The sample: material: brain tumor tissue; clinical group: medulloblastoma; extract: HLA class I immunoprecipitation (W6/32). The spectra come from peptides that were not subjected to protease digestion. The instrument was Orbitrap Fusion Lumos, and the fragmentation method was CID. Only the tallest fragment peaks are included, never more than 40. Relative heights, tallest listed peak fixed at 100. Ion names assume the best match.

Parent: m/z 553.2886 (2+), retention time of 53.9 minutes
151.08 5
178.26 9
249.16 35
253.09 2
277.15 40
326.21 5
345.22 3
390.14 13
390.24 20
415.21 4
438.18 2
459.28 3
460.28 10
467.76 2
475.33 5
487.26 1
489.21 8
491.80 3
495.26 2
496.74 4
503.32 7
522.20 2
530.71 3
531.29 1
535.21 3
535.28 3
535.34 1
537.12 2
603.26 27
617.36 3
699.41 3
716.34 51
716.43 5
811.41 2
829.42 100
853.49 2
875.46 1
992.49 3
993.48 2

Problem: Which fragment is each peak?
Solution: 253.09 = y2 +SM[Oxidation] | 390.14 = y3 +H | 489.21 = y4 +V | 603.26 = y5 +N | 716.34 = y6 +I | 829.42 = y7 +I | 415.21 = y7^2 | 992.49 = y8 +Y | 496.74 = y8^2 | 277.15 = b2 +IY | 390.24 = b3 +I | 503.32 = b4 +I | 617.36 = b5 +N | 716.43 = b6 +V | 853.49 = b7 +H | 811.41 = y7-H2O | 699.41 = b6-NH3 | 249.16 = a2 | 475.33 = a4

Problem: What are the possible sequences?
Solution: IYIINVHSM[Oxidation], almost certain, 99%

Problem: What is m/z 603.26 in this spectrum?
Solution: The peak at m/z 603.26 is the ion y5, which here means the last 5 residues (NVHSM), charge 1+.

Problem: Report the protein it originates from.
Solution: DENN domain-containing protein 3 (DENND3, A2RUS2), residues 968 to 976.